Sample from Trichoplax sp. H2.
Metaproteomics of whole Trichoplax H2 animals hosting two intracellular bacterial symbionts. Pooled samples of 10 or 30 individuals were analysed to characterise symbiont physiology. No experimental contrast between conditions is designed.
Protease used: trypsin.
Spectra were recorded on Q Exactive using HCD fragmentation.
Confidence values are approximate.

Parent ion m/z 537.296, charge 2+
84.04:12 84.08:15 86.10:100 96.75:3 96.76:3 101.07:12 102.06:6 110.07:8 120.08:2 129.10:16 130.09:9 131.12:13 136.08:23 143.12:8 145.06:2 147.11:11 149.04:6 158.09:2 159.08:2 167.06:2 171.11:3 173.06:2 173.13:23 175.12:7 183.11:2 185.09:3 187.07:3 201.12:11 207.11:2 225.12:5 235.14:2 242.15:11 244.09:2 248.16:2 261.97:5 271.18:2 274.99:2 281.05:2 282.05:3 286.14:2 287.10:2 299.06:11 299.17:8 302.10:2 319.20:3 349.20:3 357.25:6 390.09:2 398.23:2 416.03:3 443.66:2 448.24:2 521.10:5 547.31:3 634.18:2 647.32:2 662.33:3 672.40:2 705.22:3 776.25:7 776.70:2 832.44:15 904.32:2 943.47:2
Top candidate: IQGLDVEATK (firm)
Theoretical neutral mass: 1072.5764 Da
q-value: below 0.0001
Precursor neutral mass: 1072.577 Da
Peaks accounted for:
84.04 → E-H2O immonium
84.08 → K-NH3 immonium
86.10 → L/I immonium
101.07 → Q immonium
102.06 → E immonium
129.10 → y1-H2O
130.09 → y1-NH3
147.11 → y1
225.12 → b2-NH3
242.15 → b2
248.16 → y2
271.18 → a3
286.14 → internal-GLD
299.17 → b3
319.20 → y3
448.24 → y4
547.31 → y5
662.33 → y6
832.44 → y8
943.47 → y9-NH3